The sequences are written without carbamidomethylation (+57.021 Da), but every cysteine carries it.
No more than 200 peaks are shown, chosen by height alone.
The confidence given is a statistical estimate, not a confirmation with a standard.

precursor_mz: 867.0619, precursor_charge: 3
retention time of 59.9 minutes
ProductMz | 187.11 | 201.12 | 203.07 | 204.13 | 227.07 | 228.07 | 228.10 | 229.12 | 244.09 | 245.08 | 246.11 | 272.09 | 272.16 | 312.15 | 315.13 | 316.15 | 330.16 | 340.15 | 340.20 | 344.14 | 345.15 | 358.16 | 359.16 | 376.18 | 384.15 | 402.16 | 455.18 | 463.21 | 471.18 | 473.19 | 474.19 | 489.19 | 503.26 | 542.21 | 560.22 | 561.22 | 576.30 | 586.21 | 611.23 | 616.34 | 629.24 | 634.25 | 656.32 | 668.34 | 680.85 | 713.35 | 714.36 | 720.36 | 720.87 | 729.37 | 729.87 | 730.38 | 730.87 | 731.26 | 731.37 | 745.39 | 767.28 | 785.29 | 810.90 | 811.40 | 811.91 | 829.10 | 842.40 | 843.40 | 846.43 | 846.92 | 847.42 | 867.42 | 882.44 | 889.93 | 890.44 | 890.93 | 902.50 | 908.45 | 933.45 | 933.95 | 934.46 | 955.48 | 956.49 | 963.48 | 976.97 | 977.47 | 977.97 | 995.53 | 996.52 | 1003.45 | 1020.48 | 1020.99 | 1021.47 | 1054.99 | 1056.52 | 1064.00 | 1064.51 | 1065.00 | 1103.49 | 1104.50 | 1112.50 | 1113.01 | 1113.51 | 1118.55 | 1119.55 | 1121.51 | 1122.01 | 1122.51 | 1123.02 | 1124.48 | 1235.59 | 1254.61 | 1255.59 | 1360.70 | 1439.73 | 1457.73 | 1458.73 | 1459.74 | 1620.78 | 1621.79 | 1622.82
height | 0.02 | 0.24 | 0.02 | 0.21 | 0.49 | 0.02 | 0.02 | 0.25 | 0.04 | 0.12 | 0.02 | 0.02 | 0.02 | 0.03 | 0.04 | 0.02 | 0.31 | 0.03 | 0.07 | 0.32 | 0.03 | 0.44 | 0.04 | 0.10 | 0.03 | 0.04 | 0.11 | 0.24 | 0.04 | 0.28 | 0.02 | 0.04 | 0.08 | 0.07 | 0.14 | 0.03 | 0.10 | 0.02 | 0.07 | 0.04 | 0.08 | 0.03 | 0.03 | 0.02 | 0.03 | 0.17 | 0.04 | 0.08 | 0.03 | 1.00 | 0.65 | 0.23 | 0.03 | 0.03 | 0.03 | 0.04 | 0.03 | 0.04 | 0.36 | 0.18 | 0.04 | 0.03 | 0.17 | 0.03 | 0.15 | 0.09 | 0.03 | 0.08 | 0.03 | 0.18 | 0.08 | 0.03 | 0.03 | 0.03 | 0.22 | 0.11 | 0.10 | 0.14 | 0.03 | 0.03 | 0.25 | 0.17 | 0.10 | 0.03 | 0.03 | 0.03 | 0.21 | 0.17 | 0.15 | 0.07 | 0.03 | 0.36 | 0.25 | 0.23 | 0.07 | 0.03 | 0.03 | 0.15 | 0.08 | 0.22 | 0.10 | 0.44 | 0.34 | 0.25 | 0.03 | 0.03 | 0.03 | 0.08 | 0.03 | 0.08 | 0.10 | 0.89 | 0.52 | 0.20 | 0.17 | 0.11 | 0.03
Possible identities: {"(ac)-SDLDSSSSSAYPK(gg)YLEHLSGDGK": 0.99}
Molecular formula: C110H167N29O44 | Calculated mass: 2598.1722 Da | Error: -3.2 ppm | Explained intensity: 90% | Backbone bonds with an ion: 19 of 22 | Protein: ATP-dependent 6-phosphofructokinase, platelet type (Pfkp, Q9WUA3) | Location: 2-24 | Organism: Mus musculus | Order not shown by the fragments: S1-D2, G20-D21, G22-K23
Identified fragments: 187.11 y2-NH3 | 201.12 int. LS | 203.07 int. DS | 204.13 y2 | 227.07 b2-H2O | 228.07 b2-H2O+i | 228.10 int. SSA-H2O | 229.12 int. DL | 245.08 b2 | 246.11 int. SSA | 316.15 int. LDS | 330.16 a3 | 340.15 b3-H2O | 340.20 int. PK(gg) | 344.14 int. DLD | 345.15 int. DLD+i | 358.16 b3 | 359.16 b3+i | 376.18 y4 | 455.18 b4-H2O | 463.21 y5 | 473.19 b4 | 474.19 b4+i | 503.26 int. YPK(gg) | 542.21 b5-H2O | 560.22 b5 | 561.22 b5+i | 576.30 y6 | 616.34 int. PK(gg)YL | 629.24 b6-H2O | 680.85 y11^2 | 713.35 y7 | 714.36 y7+i | 720.36 y12-H2O^2 | 720.87 y12-H2O^2+i | 729.37 y12^2 | 729.87 y12^2+i | 730.38 y12^2+2i | 730.87 y12^2+3i | 745.39 int. PK(gg)YLE | 810.90 y13^2 | 811.40 y13^2+i | 811.91 y13^2+2i | 842.40 y8 | 843.40 y8+i | 846.43 y14^2 | 882.44 int. PK(gg)YLEH | 889.93 y15^2 | 890.44 y15^2+i | 933.45 y16^2 | 933.95 y16^2+i | 934.46 y16^2+2i | 955.48 y9 | 956.49 y9+i | 976.97 y17^2 | 977.47 y17^2+i | 977.97 y17^2+2i | 1020.48 y18^2 | 1020.99 y18^2+i | 1054.99 y19-H2O^2 | 1064.00 y19^2 | 1064.51 y19^2+i | 1065.00 y19^2+2i | 1103.49 b19-H2O^2 | 1112.50 b19^2 | 1113.01 y20-NH3^2 | 1113.51 y20-NH3^2+i | 1118.55 y10 | 1119.55 y10+i | 1121.51 y20^2 | 1122.01 y20^2+i | 1122.51 y20^2+2i | 1123.02 y20^2+3i | 1439.73 y12-H2O | 1457.73 y12 | 1458.73 y12+i | 1459.74 y12+2i | 1620.78 y13 | 1621.79 y13+i

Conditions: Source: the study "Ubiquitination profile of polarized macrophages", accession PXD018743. Sample from Mus musculus. The study profiles protein ubiquitination in mouse macrophages polarized by different stimuli. Macrophages treated with PBS (control), LPS (pro-inflammatory) or IL-4 (alternative stimulation) were subjected to ubiquitin-remnant (K-ε-GG) peptide enrichment and label-free LC-MS/MS, one run per condition. The enzyme used for digestion was trypsin. Which instrument and fragmentation? Q Exactive and HCD.